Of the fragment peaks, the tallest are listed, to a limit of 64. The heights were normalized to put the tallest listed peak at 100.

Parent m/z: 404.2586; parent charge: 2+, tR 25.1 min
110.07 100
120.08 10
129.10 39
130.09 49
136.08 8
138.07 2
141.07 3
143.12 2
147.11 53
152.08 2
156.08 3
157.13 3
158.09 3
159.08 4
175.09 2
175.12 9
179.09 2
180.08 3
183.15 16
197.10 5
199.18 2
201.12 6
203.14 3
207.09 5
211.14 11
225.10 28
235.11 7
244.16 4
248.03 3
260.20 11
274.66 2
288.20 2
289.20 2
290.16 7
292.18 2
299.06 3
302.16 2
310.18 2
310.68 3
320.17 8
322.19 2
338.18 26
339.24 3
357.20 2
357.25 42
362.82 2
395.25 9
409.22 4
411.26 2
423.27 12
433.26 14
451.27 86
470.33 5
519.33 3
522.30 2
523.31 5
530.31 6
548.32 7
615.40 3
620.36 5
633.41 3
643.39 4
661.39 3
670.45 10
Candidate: HSLLPLK 99%
Elemental formula: C38H66N10O9
Theoretical neutral mass: 806.5014 Da
Backbone bonds with an ion: 6 of 6
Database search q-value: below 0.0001
Neutral mass: 806.503 Da
Residues the ladder does not order: none
Ion assignments:
- 110.07: imm. H
- 451.27: b(4)
- 147.11: y(1)
- 130.09: y(1)-17
- 357.25: y(3)
- 129.10: y(1)-18
- 225.10: b(2)
- 338.18: b(3)
- 183.15: internal LP-28
- 433.26: b(4)-18
- 423.27: a(4)
- 211.14: internal LP
- 260.20: y(2)
- 670.45: y(6)
- 395.25: parent-18(2+)
- 320.17: b(3)-18
- 548.32: b(5)
- 201.12: internal SL
- 530.31: b(5)-18
- 470.33: y(4)
- 197.10: a(2)
- 207.09: b(2)-18
- 643.39: b(6)-18
- 633.41: a(6)
- 339.24: y(3)-18
- 661.39: b(6)
- 274.66: b(5)(2+)
- 310.18: a(3)
- 411.26: internal SLLP

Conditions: Proteolysis: trypsin. MS instrument: Q Exactive | fragmentation: HCD.